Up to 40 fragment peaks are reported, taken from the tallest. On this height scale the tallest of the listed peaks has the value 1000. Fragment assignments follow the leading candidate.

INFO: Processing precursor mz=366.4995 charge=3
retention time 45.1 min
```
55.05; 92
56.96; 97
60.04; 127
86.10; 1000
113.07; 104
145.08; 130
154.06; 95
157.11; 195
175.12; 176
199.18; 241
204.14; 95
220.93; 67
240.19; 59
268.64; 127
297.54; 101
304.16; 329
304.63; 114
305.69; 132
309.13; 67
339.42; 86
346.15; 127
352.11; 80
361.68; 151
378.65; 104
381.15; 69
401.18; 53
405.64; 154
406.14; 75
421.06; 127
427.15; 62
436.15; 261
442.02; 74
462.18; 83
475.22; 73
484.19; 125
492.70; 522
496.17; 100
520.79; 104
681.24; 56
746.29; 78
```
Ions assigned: imm. L/I at 86.10, y1-H2O at 157.11, y1 at 175.12, a2 at 199.18, y2 at 304.16, y6²⁺ at 378.65, y3-H2O at 401.18, y7-H2O²⁺ at 427.15, y7²⁺ at 436.15, y8-NH3²⁺ at 484.19, y8²⁺ at 492.70
Candidates, best first:
1. LIDLDADER, carrying a calcium ion in place of two protons (+37.947 Da) at an undetermined site (90%)
Neutral mass: 1096.477 Da

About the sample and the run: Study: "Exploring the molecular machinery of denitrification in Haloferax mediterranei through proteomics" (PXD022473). Sample from Haloferax mediterranei ATCC 33500. Sample details: strain: R-4 (ATCC 33500); material: membrane fraction (detergent micelles); genotype: wild type; treatment: anaerobic with 50 mM nitrate (denitrifying); time: 6 days anaerobic incubation; medium: 20% salt water with 0.5% yeast extract; extract: Triton X-100 solubilised membrane proteins; method: reversed-phase peptide LC, positive ESI QTOF, Auto MS/MS. Protein cleavage by trypsin. Fragmentation by CID.